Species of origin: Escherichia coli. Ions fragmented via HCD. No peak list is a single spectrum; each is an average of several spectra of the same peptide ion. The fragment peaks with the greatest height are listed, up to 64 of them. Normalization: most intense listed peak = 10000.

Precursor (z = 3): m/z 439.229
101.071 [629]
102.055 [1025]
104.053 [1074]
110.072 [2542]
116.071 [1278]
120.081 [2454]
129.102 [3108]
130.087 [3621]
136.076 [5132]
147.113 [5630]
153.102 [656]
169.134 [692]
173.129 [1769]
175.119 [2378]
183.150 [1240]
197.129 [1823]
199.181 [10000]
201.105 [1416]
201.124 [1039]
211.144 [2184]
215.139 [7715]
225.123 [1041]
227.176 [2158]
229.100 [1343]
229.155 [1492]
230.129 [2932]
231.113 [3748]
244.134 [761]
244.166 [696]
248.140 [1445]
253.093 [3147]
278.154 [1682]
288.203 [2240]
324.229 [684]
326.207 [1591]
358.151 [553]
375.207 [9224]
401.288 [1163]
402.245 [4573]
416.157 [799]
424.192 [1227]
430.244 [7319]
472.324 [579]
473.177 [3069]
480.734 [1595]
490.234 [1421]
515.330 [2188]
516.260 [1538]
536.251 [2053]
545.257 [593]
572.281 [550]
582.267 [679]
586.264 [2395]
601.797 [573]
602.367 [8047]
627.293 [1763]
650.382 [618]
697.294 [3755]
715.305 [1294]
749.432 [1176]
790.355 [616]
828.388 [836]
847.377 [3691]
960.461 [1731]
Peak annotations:
147.113 y1 +K
278.154 y2 +M
375.207 y3 +P
490.234 y4 +D
627.293 y5 +H
790.355 y6 +Y
847.377 y7 +G
424.192 y7(2+)
960.461 y8 +L
480.734 y8(2+)
545.257 y9(2+) +E
601.797 y10(2+) +L
227.176 b2 +LL
129.102 y1-H2O
130.087 y1-NH3
536.251 y9-H2O(2+)
199.181 a2
358.151 internal GYH
416.157 internal YHD
473.177 internal GYHD
102.055 E immonium
104.053 M immonium
110.072 H immonium
136.076 Y immonium
Peptide: LLELGYHDPMK
Posterior probability: 99%
PTMs: none; Calculated monoisotopic mass: 1314.6642 Da; Explained intensity: 44%; Bond coverage: 10 of 10; Order not fixed by the main ion series: none